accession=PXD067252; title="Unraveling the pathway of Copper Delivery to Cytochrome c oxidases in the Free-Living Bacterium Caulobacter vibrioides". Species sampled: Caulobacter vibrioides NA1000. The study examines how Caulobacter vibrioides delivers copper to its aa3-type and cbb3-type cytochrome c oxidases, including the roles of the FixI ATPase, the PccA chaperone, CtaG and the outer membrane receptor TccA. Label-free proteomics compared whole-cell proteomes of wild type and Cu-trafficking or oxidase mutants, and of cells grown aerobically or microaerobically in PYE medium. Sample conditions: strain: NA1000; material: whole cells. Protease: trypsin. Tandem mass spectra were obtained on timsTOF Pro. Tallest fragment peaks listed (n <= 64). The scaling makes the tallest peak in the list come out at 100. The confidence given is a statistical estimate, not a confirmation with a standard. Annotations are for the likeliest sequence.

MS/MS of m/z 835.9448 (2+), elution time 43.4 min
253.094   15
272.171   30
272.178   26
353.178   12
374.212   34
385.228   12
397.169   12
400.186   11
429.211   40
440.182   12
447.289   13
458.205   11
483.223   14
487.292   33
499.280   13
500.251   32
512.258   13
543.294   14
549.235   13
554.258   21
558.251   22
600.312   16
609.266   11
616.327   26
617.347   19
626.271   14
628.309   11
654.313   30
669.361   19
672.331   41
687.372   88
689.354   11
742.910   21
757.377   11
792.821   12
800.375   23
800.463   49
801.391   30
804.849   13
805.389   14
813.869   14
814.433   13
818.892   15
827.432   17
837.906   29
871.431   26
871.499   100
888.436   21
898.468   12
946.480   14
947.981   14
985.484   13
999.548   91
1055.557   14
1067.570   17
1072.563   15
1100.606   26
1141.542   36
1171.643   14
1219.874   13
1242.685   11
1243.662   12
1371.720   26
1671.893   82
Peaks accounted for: a2 = 272.178; y3 = 374.212; b3 = 429.211; y4 = 487.292; b4 = 500.251; b6-18 = 654.313; y6-18 = 669.361; b6 = 672.331; y6 = 687.372; y14^2 = 742.910; y7 = 800.463; precursor-17^2 = 827.432; b8 = 871.431; y8 = 871.499; y9 = 999.548; b10 = 1055.557; y10 = 1100.606; y11 = 1171.643; y12 = 1242.685; y13 = 1371.720
Proposed peptide: WLEAATQALAEIQAR, 99%
Modified residues: none; Formula: C74H119N21O23; Mass error: -2.2 ppm; Bond coverage: 12 of 14; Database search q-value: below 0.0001; Measured neutral mass: 1669.875 Da